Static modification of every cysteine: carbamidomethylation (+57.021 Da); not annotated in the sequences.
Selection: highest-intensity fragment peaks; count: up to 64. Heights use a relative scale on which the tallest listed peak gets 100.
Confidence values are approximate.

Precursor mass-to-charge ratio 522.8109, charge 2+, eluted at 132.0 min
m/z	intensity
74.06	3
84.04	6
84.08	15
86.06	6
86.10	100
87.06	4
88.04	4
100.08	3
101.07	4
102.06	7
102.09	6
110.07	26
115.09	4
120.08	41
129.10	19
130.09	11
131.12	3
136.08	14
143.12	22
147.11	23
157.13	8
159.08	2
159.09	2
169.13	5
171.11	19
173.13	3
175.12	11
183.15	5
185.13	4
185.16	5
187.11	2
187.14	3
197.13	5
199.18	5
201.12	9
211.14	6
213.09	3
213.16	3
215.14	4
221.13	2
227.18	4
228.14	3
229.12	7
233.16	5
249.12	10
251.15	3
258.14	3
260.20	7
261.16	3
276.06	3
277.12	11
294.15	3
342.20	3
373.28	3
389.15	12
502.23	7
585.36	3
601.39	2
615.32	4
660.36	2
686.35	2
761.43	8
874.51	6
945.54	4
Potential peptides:
1) VALCDLLIK (99%)
PTMs: only the fixed ones | Elemental formula: C47H85N11O13S | Calculated mass: 1043.6049 Da | Precursor error: +2.2 ppm | Cleavages seen: 7 of 8 | Organism: Caenorhabditis elegans | Neutral mass: 1043.607 Da
Fragment matches: 84.08: imm. K-NH3 | 86.10: imm. L/I | 88.04: imm. D | 129.10: y1-H2O | 130.09: y1-NH3 | 143.12: a2 | 147.11: y1 | 171.11: b2 | 260.20: y2 | 342.20: internal DLL | 373.28: y3 | 389.15: internal LCD | 502.23: internal LCDL | 601.39: y5 | 761.43: y6 | 874.51: y7 | 945.54: y8

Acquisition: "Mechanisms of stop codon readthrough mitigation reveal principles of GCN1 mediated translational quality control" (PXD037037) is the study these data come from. Species listed for the study: Caenorhabditis elegans and Homo sapiens. Digestion of the proteins employed trypsin. The fragmentation method was HCD, and the measurements were made on Q Exactive HF.